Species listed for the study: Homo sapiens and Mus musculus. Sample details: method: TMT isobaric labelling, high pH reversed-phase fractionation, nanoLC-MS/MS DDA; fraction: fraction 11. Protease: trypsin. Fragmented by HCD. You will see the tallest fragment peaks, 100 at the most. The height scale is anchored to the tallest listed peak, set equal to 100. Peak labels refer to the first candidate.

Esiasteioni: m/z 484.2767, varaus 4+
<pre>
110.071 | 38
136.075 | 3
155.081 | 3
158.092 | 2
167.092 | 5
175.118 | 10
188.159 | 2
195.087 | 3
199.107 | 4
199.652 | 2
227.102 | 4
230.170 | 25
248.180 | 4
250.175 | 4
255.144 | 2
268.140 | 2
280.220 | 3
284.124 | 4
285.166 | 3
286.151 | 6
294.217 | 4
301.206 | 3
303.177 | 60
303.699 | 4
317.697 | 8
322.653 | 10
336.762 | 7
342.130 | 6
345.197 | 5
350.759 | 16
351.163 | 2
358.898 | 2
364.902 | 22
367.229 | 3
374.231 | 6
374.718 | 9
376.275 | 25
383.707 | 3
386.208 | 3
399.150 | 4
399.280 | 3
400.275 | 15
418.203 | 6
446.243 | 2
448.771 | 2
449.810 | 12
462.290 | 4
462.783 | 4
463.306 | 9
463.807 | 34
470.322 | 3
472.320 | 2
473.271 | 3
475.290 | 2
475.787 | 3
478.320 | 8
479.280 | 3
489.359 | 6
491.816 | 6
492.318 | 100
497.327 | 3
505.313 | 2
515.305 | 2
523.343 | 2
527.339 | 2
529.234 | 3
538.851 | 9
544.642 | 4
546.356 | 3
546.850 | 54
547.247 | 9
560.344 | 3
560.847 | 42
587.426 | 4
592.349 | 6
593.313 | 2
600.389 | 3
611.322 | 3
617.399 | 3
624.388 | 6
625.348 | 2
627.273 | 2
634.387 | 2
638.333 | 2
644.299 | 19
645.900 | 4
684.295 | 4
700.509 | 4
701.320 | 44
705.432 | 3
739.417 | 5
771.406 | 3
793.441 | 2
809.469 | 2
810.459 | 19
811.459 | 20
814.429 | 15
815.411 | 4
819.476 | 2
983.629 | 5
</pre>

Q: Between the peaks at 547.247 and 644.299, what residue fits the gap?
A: That is a gap of 97.052, so it matches proline (P) (residue mass 97.053).

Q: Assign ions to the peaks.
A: 175.118 y1 +R, 303.177 y2 +Q, 418.203 y3 +D, 547.247 y4 +E, 644.299 y5 +P, 322.653 y5++, 701.320 y6 +G, 351.163 y6++, 587.426 b1 +[+229.1629]-K[+229.1629], 294.217 b1++, 700.509 b2 +L, 350.759 b2++, 463.807 b4++ +PE, 983.629 b5 +G, 492.318 b5++, 560.847 b6++ +H, 374.231 b6+++, 645.900 b8++ +LG, 544.642 b11+++ +PED, 158.092 y1-NH3, 285.166 y2-H2O, 286.151 y2-NH3, 529.234 y4-H2O, 627.273 y5-NH3, 684.295 y6-NH3, 155.081 internal GP, 167.092 internal GH-CO, 195.087 internal GH, 199.107 internal PE-CO, 227.102 internal PE, 284.124 internal PEG, 342.130 internal PED, 399.150 internal GPED, 110.071 Imm-H, 230.170 intact tag

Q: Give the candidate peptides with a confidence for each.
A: [+229.1629]-K[+229.1629]LPEGHLGPEDQR (99%)

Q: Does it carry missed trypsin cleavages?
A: n = 1; after K1.

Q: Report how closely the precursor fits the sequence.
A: Theory gives m/z 484.2770; the error is then -0.5 ppm.

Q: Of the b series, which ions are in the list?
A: b1, b2, b4, b5, b6, b8 and b11.